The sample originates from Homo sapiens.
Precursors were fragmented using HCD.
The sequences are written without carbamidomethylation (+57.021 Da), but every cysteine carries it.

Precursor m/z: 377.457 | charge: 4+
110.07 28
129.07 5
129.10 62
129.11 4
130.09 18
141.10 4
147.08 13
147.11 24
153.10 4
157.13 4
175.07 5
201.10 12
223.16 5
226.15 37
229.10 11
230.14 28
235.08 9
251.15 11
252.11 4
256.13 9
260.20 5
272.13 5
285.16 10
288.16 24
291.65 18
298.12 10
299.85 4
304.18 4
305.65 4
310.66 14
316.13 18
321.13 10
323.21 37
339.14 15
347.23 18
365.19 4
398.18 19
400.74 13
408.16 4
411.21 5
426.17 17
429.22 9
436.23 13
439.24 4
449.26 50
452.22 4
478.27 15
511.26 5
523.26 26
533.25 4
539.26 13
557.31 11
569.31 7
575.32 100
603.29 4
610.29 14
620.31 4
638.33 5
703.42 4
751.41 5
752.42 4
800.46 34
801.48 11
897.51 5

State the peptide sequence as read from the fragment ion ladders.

The precursor ion at m/z 377.457 carries charge 4+, so its neutral mass is 1505.799 Da.

y series, reading in from the C-terminus, initial value water plus a proton (19.018):
y1 147.11: +128.09 = K
y2 260.20: +113.09 = L/I
y3 347.23: +87.03 = S
y4 478.27: +131.04 = M
y5 575.32: +97.05 = P
y6 703.42: +128.10 = K
y7 800.46: +97.04 = P
y8 897.51: +97.05 = P
Subtracting the last y ion from MH+: 609.30 = a gap of unknown composition

Reading the b ions from the N-terminus, with a proton (1.007) as the start:
b2 175.07: +174.06 = perhaps S + S
b4 426.17: +251.10 = a gap that could be H + N
b5 539.26: +113.09 = L/I
b6 610.29: +71.03 = A

These steps get as far as [174.06 Da][251.10 Da]LAPPKPMSLK, leaving the gaps open. I and L are not distinguished.

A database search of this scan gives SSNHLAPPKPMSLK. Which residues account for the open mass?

- SS: calculated 174.064, observed 174.06
- NH: calculated 251.102, observed 251.10
Peptide mass: 1505.802 Da (calculated).

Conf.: near certain
Annotation:
- 575.32: y_5+
- 129.10: y_1-H2O+
- 449.26: y_8++
- 323.21: internal PPK
- 226.15: internal PK
- 800.46: y_7+
- 110.07: imm(H)
- 147.11: y_1+
- 288.16: y_5++
- 398.18: a_4+
- 316.13: internal PMS
- 130.09: y_1-NH3+
- 347.23: y_3+
- 426.17: b_4+
- 478.27: y_4+
- 339.14: internal SNH
- 610.29: b_6+
- 400.74: y_7++
- 436.23: internal NHLA
- 147.08: a_2+
- 539.26: b_5+
- 201.10: internal PM-CO
- 229.10: internal PM
- 557.31: y_5-H2O+
- 251.15: internal HL
- 321.13: internal SNH-H2O
- 298.12: internal PMS-H2O
- 429.22: internal PMSL
- 897.51: y_8+
- 638.33: internal PPKPMS
- 175.07: b_2+
- 223.16: internal HL-CO
- 260.20: y_2+
- 305.65: b_6++
- 452.22: internal SNHL
- 252.11: internal NH
- 703.42: y_6+
- 365.19: internal NHL
- 408.16: b_4-H2O+
- 299.85: y_8+++